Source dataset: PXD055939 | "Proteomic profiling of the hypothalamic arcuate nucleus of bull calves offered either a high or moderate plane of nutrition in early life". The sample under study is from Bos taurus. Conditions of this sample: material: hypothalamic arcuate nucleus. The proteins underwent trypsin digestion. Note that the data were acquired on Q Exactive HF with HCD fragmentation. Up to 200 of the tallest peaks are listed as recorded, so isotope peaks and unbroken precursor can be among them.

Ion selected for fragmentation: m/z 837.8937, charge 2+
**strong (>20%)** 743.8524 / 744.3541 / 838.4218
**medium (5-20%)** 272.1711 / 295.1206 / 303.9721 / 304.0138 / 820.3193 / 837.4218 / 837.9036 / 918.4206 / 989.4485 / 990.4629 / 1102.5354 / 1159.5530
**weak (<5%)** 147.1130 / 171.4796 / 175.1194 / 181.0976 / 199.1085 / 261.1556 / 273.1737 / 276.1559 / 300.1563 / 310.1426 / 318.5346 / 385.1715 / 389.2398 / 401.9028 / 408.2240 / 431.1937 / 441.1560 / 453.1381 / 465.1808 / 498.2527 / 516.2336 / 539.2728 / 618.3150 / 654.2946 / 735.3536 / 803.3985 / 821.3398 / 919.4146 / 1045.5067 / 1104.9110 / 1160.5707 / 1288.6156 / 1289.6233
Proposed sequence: TSPTEGLADNANDLEK
Confidence in the match: almost certain, 99%
Modified residues: none
Chemical formula: C68H111N19O30
Precursor error: -0.9 ppm
Explained intensity: 40%
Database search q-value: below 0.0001
Protein: Calcium-transporting ATPase (ATP2B3, F1MS16)
Taxon: Bos taurus
Peak annotations:
- 147.11: y1
- 181.10: int(PT-H2O)
- 199.11: int(PT)
- 276.16: y2
- 300.16: int(EGL)
- 385.17: int(PTEG)
- 389.24: y3
- 516.23: b5
- 618.32: y5
- 735.35: y14-NH3(2+)
- 743.85: y14(2+)
- 744.35: y14(2+) iso1
- 803.40: y7
- 918.42: y8
- 989.45: y9
- 1102.54: y10
- 1159.55: y11
- 1288.62: y12
- 1289.62: y12 iso1